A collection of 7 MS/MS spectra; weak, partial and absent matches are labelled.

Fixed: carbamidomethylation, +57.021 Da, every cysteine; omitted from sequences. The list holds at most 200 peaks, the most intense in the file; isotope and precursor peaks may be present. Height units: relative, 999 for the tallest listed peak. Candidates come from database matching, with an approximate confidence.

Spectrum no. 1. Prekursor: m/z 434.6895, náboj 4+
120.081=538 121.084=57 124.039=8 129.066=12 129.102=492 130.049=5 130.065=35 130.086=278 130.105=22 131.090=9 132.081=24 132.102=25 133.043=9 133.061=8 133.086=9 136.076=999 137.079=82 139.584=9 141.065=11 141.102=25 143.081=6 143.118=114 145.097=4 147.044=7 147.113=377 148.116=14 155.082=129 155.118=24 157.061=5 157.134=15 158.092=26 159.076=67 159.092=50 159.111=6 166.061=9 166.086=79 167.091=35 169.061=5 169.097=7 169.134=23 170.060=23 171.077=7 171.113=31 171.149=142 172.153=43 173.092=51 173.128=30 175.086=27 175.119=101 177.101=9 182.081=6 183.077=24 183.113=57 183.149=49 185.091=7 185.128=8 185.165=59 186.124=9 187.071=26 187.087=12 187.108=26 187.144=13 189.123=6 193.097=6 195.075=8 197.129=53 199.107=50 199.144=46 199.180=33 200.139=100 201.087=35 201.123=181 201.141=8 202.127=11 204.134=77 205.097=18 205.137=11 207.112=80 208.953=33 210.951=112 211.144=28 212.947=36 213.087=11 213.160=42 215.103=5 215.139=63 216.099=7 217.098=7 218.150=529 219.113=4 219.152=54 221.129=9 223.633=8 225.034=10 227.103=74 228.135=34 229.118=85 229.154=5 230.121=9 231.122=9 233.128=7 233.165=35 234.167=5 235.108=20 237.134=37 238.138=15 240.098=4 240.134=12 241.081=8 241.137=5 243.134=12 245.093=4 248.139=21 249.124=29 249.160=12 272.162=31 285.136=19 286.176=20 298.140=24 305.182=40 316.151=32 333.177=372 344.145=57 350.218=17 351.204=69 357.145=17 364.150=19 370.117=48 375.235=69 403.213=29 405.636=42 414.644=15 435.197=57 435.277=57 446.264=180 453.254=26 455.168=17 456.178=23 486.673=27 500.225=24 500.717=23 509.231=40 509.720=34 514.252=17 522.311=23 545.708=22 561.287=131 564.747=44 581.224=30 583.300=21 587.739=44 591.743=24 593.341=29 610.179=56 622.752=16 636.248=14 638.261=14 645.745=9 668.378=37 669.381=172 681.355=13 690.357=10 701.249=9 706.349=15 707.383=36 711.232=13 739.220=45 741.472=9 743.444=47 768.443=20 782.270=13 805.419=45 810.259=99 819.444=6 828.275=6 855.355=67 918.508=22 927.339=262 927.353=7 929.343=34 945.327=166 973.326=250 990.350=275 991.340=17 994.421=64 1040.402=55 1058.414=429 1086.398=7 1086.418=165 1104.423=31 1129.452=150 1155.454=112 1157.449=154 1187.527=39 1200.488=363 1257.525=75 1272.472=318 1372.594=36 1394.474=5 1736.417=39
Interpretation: DDGCQAYYLQGGFNK - 0.85
Matched intensity: 28% | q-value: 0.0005 | Taxon: Mus musculus | Measured neutral mass: 1734.729 Da
Fragment assignments: 120.08: Imm-F | 121.08: Imm-F iso1 | 129.10: y1-H2O | 130.09: y1-NH3 | 131.09: y1-NH3 iso1 | 133.04: Imm-C(cam) | 136.08: Imm-Y | 137.08: Imm-Y iso1 | 147.11: y1 | 148.12: y1 iso1 | 233.13: y4^2+ | 810.26: b7 | 973.33: b8 | 1086.42: b9

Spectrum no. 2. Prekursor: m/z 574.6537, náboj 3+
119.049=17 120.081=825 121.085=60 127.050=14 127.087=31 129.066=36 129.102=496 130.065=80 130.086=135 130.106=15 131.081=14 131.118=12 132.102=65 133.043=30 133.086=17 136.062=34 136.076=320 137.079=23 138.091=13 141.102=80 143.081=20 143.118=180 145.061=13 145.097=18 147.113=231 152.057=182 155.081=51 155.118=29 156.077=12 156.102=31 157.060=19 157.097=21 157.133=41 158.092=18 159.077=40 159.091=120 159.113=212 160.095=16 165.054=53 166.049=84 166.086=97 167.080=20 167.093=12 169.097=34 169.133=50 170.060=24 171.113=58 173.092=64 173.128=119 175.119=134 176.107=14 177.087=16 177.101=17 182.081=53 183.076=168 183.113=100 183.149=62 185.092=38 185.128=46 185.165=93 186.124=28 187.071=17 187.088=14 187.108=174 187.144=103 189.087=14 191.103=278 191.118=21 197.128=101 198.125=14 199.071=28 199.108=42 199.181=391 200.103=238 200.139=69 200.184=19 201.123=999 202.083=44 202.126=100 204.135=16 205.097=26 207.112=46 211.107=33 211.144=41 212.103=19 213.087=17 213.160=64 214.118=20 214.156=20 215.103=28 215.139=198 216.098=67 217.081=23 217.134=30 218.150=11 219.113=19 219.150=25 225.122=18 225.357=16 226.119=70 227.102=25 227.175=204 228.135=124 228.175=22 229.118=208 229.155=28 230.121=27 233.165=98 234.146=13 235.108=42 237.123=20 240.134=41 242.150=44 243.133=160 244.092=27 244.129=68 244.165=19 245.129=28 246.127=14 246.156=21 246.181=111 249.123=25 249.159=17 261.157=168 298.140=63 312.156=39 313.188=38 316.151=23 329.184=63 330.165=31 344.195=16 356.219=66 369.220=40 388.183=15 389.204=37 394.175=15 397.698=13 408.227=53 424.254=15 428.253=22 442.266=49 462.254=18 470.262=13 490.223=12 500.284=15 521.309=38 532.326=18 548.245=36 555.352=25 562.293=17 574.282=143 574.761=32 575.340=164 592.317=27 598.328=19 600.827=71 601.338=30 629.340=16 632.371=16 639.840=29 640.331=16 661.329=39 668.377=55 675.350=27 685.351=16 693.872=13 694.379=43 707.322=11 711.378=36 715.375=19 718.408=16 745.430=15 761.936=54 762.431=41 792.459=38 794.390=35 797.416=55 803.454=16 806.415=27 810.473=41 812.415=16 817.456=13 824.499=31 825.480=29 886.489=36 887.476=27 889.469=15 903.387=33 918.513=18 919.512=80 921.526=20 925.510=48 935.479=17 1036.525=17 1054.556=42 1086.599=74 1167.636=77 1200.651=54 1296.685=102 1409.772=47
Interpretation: AQLLELEKEFLFNK - 0.99
Matched intensity: 26% | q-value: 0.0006 | Taxon: Mus musculus | Measured neutral mass: 1720.939 Da
Fragment assignments: 120.08: Imm-F | 121.09: Imm-F iso1 | 129.10: y1-H2O | 130.09: y1-NH3 | 130.11: y1-H2O iso1 | 131.08: y2^2+ | 147.11: y1 | 183.08: b2-NH3 | 200.10: b2 | 244.13: y2-NH3 | 245.13: y2-NH3 iso1 | 261.16: y2 | 313.19: b3 | 356.22: internal LLE | 408.23: y3 | 521.31: y4 | 592.32: b10-H2O^2+ | 639.84: y10-H2O^2+ | 640.33: y10-NH3^2+ | 668.38: y5 | 761.94: y12^2+ | 762.43: y12^2+ iso1 | 797.42: y6 | 817.46: y13-NH3^2+ | 925.51: y7 | 1054.56: y8 | 1167.64: y9 | 1296.69: y10 | 1409.77: y11

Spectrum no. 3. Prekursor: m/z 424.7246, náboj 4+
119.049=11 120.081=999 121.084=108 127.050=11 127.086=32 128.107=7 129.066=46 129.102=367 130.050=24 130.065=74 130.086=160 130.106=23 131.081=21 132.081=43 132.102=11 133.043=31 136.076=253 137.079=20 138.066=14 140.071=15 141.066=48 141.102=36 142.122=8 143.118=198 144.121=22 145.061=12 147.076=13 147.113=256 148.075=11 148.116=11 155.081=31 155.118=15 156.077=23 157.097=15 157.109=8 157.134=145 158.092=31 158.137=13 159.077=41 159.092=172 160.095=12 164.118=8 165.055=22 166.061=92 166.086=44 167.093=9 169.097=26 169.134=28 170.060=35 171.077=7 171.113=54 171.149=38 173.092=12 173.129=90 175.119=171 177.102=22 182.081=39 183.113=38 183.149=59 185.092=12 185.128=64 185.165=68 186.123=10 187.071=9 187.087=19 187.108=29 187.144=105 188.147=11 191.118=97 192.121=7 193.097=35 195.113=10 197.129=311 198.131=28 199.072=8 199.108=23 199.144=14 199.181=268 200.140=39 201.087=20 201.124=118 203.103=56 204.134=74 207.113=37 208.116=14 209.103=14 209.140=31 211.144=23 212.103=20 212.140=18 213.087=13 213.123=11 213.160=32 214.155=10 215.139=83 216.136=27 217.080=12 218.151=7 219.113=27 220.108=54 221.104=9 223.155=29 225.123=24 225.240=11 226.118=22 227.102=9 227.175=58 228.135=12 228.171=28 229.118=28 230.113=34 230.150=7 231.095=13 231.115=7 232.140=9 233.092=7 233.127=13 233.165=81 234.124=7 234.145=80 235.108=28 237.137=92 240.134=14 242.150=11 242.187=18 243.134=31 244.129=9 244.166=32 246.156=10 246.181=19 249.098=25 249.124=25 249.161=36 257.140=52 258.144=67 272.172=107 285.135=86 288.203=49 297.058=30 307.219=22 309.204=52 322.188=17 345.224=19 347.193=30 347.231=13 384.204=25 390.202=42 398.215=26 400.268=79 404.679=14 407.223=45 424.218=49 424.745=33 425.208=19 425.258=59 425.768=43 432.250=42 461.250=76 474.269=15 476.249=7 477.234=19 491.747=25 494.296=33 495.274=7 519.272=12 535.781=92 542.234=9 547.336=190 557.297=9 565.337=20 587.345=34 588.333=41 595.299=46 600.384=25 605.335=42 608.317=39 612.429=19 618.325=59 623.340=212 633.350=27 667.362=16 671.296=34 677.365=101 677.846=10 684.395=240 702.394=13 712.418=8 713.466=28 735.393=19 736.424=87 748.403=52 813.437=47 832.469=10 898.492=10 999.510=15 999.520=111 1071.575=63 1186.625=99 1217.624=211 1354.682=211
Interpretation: ELVHFAWEHFKPR - 0.99
Matched intensity: 31% | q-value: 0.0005 | Taxon: Mus musculus | Measured neutral mass: 1694.869 Da
Fragment assignments: 120.08: Imm-F | 121.08: Imm-F iso1 | 157.11: y1-H2O | 158.09: y1-NH3 | 159.09: Imm-W | 160.10: Imm-W iso1 | 175.12: y1 | 215.14: a2 | 225.12: b2-H2O | 240.13: b4^2+ | 243.13: b2 | 272.17: y2 | 384.20: internal VHF | 398.22: y6-H2O^2+ | 400.27: y3 | 407.22: y6^2+ | 461.25: b4-H2O | 491.75: y7-NH3^2+ | 535.78: y8^2+ | 547.34: y4 | 608.32: b5-H2O | 667.36: y5-NH3 | 677.85: y10^2+ | 684.40: y5 | 813.44: y6 | 999.52: y7 | 1217.62: y9 | 1354.68: y10

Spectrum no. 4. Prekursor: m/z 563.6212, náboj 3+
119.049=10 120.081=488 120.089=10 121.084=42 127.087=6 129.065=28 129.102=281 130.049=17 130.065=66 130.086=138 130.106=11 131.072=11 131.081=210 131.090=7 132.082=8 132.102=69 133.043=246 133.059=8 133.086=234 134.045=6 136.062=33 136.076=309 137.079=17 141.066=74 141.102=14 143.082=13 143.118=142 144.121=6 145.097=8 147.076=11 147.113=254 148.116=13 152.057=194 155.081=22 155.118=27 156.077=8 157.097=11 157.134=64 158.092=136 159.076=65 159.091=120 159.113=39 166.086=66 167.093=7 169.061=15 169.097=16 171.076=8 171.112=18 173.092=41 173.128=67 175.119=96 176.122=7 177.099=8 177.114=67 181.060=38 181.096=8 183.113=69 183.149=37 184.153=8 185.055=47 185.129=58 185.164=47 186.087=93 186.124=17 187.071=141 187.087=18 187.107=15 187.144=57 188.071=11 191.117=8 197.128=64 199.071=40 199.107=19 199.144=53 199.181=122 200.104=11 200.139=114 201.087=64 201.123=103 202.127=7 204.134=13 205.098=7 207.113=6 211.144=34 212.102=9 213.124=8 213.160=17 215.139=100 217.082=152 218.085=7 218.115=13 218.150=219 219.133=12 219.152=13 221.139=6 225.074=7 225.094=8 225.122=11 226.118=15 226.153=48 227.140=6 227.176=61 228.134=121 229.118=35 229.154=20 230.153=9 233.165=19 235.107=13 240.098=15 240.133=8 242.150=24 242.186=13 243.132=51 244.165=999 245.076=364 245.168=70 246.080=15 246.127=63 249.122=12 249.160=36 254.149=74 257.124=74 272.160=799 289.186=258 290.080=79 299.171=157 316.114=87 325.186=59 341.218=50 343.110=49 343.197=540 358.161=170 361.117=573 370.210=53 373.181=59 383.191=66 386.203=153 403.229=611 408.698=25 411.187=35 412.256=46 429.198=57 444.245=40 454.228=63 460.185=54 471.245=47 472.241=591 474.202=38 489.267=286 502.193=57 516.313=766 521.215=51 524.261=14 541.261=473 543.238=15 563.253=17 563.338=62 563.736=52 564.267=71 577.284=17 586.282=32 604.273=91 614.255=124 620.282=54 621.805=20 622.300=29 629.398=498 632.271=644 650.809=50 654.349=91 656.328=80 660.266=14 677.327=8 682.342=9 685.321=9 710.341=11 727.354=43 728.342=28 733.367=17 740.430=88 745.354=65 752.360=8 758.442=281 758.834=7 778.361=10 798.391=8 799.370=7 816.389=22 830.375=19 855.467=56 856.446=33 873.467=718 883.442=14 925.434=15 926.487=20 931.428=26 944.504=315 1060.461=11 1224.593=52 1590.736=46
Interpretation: SALQSQSNDLLEEVR - 0.80 or SALQSQSNDLELEVR - 0.10
These differ by one swap of neighbours.
Measured neutral mass: 1687.842 Da
Fragment assignments for the leading candidate: 131.08: a2 | 141.07: b2-H2O | 158.09: y1-NH3 | 159.08: b2 | 175.12: y1 | 176.12: y1 iso1 | 244.17: a3 | 245.17: a3 iso1 | 254.15: b3-H2O | 272.16: b3 | 358.16: internal EEV | 383.19: b4-NH3 | 386.20: y3-NH3 | 403.23: y3 | 471.25: internal DLLE | 685.32: b7-NH3 | 740.43: y6-H2O | 758.44: y6 | 816.39: b8 | 856.45: y7-NH3 | 873.47: y7

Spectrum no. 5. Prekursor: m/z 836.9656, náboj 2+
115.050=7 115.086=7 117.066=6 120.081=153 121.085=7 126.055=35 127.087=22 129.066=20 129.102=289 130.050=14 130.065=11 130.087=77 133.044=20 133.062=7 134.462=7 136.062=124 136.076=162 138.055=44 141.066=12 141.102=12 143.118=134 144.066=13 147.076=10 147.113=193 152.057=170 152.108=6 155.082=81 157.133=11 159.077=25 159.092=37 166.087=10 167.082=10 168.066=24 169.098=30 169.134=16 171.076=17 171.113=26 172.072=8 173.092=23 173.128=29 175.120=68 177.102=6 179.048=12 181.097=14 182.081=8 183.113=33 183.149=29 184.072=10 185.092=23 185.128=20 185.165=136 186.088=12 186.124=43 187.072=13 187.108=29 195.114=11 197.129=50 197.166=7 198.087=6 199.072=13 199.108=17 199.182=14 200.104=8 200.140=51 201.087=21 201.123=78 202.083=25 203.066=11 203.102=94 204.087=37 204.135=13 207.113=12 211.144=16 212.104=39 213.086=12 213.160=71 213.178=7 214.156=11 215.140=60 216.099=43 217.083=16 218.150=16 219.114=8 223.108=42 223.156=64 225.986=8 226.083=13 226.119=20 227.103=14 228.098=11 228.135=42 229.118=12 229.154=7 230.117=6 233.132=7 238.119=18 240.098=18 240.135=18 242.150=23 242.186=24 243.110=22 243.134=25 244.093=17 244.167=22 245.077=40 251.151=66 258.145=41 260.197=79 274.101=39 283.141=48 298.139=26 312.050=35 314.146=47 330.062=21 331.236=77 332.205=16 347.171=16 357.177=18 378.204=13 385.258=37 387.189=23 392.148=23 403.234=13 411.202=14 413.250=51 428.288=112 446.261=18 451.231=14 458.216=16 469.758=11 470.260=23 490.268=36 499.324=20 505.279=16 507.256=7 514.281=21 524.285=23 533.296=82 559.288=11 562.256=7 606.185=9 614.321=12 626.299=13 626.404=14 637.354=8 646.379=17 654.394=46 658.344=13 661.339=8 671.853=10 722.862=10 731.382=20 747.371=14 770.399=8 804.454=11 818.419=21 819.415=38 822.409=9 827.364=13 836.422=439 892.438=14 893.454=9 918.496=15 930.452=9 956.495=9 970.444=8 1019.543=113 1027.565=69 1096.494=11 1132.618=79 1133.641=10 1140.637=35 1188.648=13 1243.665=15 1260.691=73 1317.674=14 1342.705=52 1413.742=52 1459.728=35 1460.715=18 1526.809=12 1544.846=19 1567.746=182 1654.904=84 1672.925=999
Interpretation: KGNIQLTNSAISDALK - 0.99
Matched intensity: 38% | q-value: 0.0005 | Taxon: Mus musculus | Measured neutral mass: 1671.917 Da
Fragment assignments: 129.10: y1-H2O | 130.09: y1-NH3 | 147.11: y1 | 169.10: b2-NH3 | 186.12: b2 | 242.19: y2-H2O | 260.20: y2 | 283.14: b3-NH3 | 331.24: y3 | 385.26: a4 | 387.19: internal AISD | 413.25: b4 | 446.26: y4 | 451.23: y9-NH3^2+ | 469.76: b9-H2O^2+ | 505.28: b10-H2O^2+ | 514.28: b10^2+ | 524.29: b5-NH3 | 533.30: y5 | 626.40: a6 | 646.38: y6 | 654.39: b6 | 671.85: b13^2+ | 804.45: y8 | 918.50: y9 | 1019.54: y10 | 1027.57: b10 | 1132.62: y11 | 1140.64: b11 | 1243.67: y12-NH3 | 1260.69: y12 | 1342.71: b13 | 1413.74: b14 | 1526.81: b15 | 1544.85: y15 | 1672.93: precursor

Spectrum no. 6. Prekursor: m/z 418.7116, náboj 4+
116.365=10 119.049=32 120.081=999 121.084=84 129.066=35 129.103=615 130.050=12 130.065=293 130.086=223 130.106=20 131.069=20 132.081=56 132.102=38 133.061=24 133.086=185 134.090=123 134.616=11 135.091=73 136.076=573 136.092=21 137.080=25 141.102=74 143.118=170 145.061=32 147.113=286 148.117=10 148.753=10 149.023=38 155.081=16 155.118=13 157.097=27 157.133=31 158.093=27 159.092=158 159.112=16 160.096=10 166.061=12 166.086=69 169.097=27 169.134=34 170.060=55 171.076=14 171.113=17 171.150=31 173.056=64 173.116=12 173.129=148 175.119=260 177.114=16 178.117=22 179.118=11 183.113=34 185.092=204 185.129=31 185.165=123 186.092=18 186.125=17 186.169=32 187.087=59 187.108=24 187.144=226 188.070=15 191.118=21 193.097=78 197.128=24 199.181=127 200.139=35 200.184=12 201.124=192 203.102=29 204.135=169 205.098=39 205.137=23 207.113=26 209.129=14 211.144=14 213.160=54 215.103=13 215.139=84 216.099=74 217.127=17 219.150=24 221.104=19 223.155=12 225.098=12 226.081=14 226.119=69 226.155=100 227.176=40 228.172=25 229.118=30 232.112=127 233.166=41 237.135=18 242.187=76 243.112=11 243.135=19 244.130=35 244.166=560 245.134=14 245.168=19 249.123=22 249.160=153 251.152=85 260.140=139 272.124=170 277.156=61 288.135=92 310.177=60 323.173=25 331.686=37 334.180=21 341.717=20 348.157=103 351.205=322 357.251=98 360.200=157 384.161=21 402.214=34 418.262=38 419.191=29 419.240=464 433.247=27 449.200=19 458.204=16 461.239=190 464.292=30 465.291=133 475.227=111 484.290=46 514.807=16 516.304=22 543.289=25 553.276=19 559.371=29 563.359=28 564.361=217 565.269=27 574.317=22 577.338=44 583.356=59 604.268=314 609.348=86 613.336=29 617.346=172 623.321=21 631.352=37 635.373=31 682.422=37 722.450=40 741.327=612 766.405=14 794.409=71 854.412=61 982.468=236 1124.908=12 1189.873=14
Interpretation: LKDWFGALHEDANR - 0.99
Matched intensity: 24% | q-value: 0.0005 | Taxon: Mus musculus | Measured neutral mass: 1670.817 Da
Fragment assignments: 120.08: Imm-F | 121.08: Imm-F iso1 | 158.09: y1-NH3 | 159.09: Imm-W | 160.10: Imm-W iso1 | 175.12: y1 | 242.19: b2 | 360.20: y3 | 458.20: y4-NH3 | 475.23: y4 | 543.29: b4 | 565.27: y10^2+ | 604.27: y5 | 741.33: y6 | 854.41: y7 | 982.47: y9

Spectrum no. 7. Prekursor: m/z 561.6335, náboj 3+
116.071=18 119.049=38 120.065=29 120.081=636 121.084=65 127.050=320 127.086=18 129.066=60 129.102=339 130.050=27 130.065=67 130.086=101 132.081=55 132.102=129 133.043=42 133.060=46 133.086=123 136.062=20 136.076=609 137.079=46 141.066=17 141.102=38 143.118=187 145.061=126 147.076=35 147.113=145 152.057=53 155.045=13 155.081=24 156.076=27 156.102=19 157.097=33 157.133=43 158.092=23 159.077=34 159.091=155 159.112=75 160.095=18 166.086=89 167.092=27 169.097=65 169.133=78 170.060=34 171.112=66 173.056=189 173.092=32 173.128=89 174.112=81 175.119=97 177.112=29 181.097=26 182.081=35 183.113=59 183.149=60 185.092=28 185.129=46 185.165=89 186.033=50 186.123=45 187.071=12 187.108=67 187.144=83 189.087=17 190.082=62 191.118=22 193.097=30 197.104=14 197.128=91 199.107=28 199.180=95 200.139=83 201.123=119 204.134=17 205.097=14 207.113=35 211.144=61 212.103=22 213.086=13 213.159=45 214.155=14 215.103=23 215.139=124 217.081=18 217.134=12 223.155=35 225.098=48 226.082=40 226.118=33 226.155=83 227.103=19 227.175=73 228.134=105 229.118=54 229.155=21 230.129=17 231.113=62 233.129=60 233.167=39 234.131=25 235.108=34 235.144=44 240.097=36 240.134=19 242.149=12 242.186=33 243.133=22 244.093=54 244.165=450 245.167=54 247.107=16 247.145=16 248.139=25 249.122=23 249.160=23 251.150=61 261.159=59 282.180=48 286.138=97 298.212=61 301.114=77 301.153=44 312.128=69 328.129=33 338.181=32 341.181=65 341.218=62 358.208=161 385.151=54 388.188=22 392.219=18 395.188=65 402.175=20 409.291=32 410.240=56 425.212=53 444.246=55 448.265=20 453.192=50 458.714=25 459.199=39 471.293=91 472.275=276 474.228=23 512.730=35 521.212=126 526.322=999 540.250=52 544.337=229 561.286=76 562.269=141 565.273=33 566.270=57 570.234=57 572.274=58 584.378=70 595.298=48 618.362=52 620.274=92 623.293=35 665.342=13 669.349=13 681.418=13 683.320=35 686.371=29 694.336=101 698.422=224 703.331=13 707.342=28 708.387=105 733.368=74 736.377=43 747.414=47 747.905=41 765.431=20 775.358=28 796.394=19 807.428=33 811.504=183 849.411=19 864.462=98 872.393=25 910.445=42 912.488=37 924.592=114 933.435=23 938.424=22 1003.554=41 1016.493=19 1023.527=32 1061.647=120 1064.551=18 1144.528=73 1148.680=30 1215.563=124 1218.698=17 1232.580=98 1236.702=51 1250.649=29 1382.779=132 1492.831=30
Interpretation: GDQFSSHLINLLNPK - 0.99
Matched intensity: 28% | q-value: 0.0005 | Taxon: Mus musculus | Measured neutral mass: 1681.879 Da
Fragment assignments: 120.08: Imm-F | 121.08: Imm-F iso1 | 129.10: y1-H2O | 130.09: y1-NH3 | 145.06: a2 | 147.11: y1 | 155.05: b2-H2O | 173.06: b2 | 226.16: y2-H2O | 244.17: y2 | 245.17: y2 iso1 | 301.11: b3 | 312.13: internal SSH | 338.18: internal SHL | 341.18: y3-NH3 | 341.22: internal LIN | 358.21: y3 | 425.21: internal SSHL | 459.20: internal FSSH | 471.29: y4 | 584.38: y5 | 618.36: y11^2+ | 698.42: y6 | 747.41: y13-NH3^2+ | 811.50: y7 | 872.39: b8 | 924.59: y8 | 1061.65: y9 | 1148.68: y10 | 1382.78: y12 | 1492.83: y13-H2O

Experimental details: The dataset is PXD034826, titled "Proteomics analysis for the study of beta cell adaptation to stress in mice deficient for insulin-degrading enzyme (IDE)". Sample from Mus musculus. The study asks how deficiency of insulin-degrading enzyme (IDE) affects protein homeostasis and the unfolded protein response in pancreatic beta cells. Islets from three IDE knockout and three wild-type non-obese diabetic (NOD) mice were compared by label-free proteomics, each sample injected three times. Protease: trypsin. MS/MS acquired on timsTOF. Fragments with a clear isotope pattern were recalculated as singly charged ions.